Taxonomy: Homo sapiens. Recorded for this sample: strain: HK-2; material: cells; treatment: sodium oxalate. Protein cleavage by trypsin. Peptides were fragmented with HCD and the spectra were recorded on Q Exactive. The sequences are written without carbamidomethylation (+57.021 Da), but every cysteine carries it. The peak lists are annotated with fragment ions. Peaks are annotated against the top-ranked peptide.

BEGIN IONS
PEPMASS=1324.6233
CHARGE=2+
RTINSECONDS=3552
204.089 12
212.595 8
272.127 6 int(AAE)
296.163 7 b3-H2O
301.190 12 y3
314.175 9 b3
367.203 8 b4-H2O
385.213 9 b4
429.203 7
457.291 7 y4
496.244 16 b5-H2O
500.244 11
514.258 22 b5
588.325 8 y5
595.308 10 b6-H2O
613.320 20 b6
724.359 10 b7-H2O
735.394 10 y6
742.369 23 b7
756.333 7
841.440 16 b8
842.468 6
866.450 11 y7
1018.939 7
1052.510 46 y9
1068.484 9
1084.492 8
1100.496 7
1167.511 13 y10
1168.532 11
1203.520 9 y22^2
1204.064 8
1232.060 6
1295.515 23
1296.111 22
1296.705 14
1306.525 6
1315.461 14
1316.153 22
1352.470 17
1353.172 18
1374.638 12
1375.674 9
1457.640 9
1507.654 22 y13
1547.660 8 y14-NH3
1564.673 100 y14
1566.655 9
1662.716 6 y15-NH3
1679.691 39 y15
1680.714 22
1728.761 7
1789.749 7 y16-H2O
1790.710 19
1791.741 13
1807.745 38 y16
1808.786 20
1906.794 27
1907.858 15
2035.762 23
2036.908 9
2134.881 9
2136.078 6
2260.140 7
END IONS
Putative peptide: ELAAEVEVQDGPNEDGEMFMRPGK (confidence 0.99)
Modifications: none
Theoretical neutral mass: 2647.1894 Da
Precursor error: +16.1 ppm
Backbone bonds with an ion: 17 of 23
From protein: Cytochrome c1, heme protein, mitochondrial (CYC1, P08574)
Organism: Homo sapiens
Precursor neutral mass: 2647.232 Da
Stretches of unproven order: E1-L2, P12-E14, G16-E17, P22-K24